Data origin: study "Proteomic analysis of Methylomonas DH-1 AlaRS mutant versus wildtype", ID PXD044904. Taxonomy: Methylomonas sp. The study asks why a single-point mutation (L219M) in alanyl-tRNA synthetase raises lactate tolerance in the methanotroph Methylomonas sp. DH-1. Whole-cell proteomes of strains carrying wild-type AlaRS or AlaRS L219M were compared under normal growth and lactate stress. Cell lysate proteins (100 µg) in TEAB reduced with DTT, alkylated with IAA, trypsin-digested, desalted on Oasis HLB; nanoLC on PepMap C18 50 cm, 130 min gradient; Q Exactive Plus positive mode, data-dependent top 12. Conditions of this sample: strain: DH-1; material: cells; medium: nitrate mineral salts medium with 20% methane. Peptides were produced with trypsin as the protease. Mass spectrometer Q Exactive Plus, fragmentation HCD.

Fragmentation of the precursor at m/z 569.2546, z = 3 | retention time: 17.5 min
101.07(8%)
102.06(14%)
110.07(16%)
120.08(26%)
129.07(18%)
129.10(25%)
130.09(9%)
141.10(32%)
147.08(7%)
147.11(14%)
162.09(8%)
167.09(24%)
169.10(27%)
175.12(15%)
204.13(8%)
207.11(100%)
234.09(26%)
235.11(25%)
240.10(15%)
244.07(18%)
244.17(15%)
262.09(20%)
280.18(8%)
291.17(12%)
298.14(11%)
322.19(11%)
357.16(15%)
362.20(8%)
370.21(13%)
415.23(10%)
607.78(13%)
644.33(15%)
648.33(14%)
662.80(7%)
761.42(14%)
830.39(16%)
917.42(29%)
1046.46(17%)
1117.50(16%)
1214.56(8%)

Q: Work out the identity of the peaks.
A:
175.12  y1
322.19  y2
644.33  y5
830.39  y7
917.42  y8
1046.46  y9
1117.50  y10
1214.56  y11
607.78  y11++
235.11  b2
662.80  y12-H2O++
207.11  a2
141.10  int(PA-CO)
169.10  int(PA)
298.14  int(PAE)
101.07  Q immonium
102.06  E immonium
110.07  H immonium
120.08  F immonium

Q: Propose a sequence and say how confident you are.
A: SFEQPAESGEANHFR, probability 99%

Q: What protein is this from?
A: Phosphoribosylformylglycinamidine synthase (purL, A0AA91I6F4, Methylomonas koyamae), residues 396 to 410.

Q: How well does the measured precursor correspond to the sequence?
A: Calculated m/z 569.2570 implies an error of -4.2 ppm.

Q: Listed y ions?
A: y1, y2, y5, y7, y8, y9, y10 and y11.